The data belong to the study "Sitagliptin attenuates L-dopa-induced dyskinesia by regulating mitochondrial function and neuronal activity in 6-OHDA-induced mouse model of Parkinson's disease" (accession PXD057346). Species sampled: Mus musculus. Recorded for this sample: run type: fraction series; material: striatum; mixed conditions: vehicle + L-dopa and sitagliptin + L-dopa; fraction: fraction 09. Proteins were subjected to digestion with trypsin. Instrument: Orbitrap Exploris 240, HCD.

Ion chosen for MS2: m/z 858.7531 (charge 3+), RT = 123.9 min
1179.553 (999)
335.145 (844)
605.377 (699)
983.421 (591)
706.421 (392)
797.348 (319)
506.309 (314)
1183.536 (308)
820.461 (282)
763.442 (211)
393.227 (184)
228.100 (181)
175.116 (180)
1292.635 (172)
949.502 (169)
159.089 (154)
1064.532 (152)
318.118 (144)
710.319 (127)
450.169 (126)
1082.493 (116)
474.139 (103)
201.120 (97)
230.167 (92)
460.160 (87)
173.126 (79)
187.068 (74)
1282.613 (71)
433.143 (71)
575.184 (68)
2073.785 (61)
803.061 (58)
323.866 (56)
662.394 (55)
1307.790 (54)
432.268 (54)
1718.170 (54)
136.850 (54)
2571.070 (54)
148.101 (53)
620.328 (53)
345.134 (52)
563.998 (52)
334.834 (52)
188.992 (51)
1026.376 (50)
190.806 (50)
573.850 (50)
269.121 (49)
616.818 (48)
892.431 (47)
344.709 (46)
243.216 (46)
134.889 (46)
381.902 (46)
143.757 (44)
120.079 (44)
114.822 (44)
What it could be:
1. (tmt)-YIVTGGEDDLVTVWSFLDC(cam)R 0.99
Chemical formula: C113[13C]4H177N26[15N]O36S
Calculated monoisotopic mass: 2573.2675 Da
Mass error: -11.6 ppm
Matched intensity: 80%
What each peak is:
1179.553 (999) (b(9))
335.145 (844) (y(2))
605.377 (699) (b(3))
983.421 (591) (y(7))
706.421 (392) (b(4))
797.348 (319) (y(6))
506.309 (314) (b(2))
1183.536 (308) (y(9))
820.461 (282) (b(6))
763.442 (211) (b(5))
393.227 (184) (b(1))
228.100 (181) (unassigned)
175.116 (180) (y(1))
1292.635 (172) (b(10))
949.502 (169) (b(7))
159.089 (154) (immonium W)
1064.532 (152) (b(8))
318.118 (144) (y(2)-NH3)
710.319 (127) (y(5))
450.169 (126) (y(3))
1082.493 (116) (y(8))
474.139 (103) (unassigned)
201.120 (97) (internal-VT)
230.167 (92) (cleaved tag)
460.160 (87) (unassigned)
173.126 (79) (internal-VT-CO)
187.068 (74) (internal-GE)
1282.613 (71) (y(10))
433.143 (71) (y(3)-NH3)
575.184 (68) (unassigned)
2073.785 (61) (unassigned)
803.061 (58) (unassigned)
323.866 (56) (unassigned)
662.394 (55) (unassigned)
1307.790 (54) (unassigned)
432.268 (54) (unassigned)
1718.170 (54) (unassigned)
136.850 (54) (unassigned)
2571.070 (54) (unassigned)
148.101 (53) (unassigned)
620.328 (53) (unassigned)
345.134 (52) (internal-TGGE)
563.998 (52) (unassigned)
334.834 (52) (unassigned)
188.992 (51) (unassigned)
1026.376 (50) (unassigned)
190.806 (50) (unassigned)
573.850 (50) (unassigned)
269.121 (49) (unassigned)
616.818 (48) (unassigned)
892.431 (47) (unassigned)
344.709 (46) (unassigned)
243.216 (46) (unassigned)
134.889 (46) (unassigned)
381.902 (46) (unassigned)
143.757 (44) (unassigned)
120.079 (44) (immonium F)
114.822 (44) (unassigned)